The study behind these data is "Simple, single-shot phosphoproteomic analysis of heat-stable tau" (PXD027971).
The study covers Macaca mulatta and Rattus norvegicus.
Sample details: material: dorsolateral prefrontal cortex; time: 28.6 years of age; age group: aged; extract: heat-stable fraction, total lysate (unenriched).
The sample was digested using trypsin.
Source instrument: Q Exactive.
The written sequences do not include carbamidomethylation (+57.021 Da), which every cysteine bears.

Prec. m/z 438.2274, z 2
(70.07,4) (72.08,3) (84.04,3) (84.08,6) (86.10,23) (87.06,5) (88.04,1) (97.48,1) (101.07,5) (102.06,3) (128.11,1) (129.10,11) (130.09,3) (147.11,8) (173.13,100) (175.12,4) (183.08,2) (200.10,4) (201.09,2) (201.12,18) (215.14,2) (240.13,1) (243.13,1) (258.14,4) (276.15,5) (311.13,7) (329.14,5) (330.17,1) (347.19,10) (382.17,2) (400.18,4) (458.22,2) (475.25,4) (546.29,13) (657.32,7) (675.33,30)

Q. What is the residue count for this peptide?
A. Residue count: 8.

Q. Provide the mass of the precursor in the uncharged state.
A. 874.440 Da. Working: subtract the proton mass 1.00728 from the m/z, then multiply by 2.

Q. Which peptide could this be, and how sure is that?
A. SLEAQAEK
ID confidence: very high
Not ruled out: n/a

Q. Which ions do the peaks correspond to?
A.
- 147.11: y1
- 276.15: y2
- 347.19: y3
- 475.25: y4
- 546.29: y5
- 675.33: y6
- 201.12: b2
- 330.17: b3
- 129.10: y1-H2O
- 130.09: y1-NH3
- 258.14: y2-H2O
- 458.22: y4-NH3
- 657.32: y6-H2O
- 173.13: a2
- 183.08: EA-H2O internal
- 200.10: AQ internal
- 201.09: EA internal
- 215.14: LE-CO internal
- 243.13: LE internal
- 311.13: EAQ-H2O internal
- 329.14: EAQ internal
- 400.18: EAQA internal
- 84.04: Imm-E-H2O
- 84.08: Imm-K-NH3
- 86.10: Imm-L/I
- 101.07: Imm-Q
- 102.06: Imm-E

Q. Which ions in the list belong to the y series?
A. y1, y2, y3, y4, y5 and y6.

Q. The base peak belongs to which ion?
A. m/z 173.13 is a2: the first 2 residues (SL), charge 1+, minus CO.

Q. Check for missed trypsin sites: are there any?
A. Zero missed sites.

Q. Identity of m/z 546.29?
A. Ion: y5. m/z: 546.29. Corresponds to the last 5 residues (AQAEK), charge 1+.